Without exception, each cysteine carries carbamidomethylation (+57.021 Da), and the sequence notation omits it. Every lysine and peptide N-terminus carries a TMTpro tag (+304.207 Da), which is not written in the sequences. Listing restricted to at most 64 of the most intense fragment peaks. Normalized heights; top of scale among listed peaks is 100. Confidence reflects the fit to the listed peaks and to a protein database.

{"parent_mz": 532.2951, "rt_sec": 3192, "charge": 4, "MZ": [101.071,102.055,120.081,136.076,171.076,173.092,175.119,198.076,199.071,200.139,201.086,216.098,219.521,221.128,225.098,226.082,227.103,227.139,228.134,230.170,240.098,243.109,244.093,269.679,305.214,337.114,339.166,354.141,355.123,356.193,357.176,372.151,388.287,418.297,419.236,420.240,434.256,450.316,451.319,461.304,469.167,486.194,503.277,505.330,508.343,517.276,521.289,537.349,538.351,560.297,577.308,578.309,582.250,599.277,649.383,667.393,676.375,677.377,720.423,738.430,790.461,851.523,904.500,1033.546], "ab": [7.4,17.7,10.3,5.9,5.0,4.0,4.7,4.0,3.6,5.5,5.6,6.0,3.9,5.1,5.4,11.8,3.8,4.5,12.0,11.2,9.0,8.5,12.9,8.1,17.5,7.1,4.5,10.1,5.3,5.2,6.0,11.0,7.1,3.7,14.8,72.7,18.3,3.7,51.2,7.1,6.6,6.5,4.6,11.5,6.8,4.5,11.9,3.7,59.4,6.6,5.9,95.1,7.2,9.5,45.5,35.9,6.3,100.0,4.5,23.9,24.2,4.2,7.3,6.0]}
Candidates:
#1 ESGVINEQNLAESK 60%
#2 ESGVINEQNIAESK 35%
Leucine and isoleucine cannot be told apart here.
Peaks accounted for (best match): 101.07 (immonium Q); 102.06 (immonium E); 173.09 (AE-CO internal); 200.14 (IN-CO internal); 201.09 (AE internal); 216.10 (NE-CO internal); 226.08 (NE-H2O internal); 228.13 (IN internal); 243.11 (QN internal); 244.09 (NE internal); 269.68 (y2(2+)); 305.21 (tag ion); 339.17 (INE-H2O internal); 354.14 (NEQ-H2O internal); 356.19 (QNL internal); 357.18 (INE internal); 372.15 (NEQ internal); 434.26 (b1); 451.32 (y1); 486.19 (NEQN internal); 503.28 (b2-H2O); 521.29 (b2); 538.35 (y2); 560.30 (b3-H2O); 578.31 (b3); 649.38 (y3-H2O); 667.39 (y3); 677.38 (b4); 720.42 (y4-H2O); 738.43 (y4); 790.46 (b5); 904.50 (b6); 1033.55 (b7)

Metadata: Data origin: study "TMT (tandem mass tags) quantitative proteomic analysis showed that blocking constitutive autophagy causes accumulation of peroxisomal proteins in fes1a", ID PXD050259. The sample derives from Arabidopsis thaliana. Nine-day-old seedlings were lysed in SDT buffer, digested with trypsin by FASP, and 100 µg peptides per sample were TMT-labelled. The pooled peptides were fractionated and analysed by LC-MS/MS on a Q Exactive HF. Experimental condition: material: seedlings; medium: MS solid medium. Enzymatic digestion was performed using trypsin. Tandem mass spectra were obtained on Q Exactive HF by means of HCD fragmentation.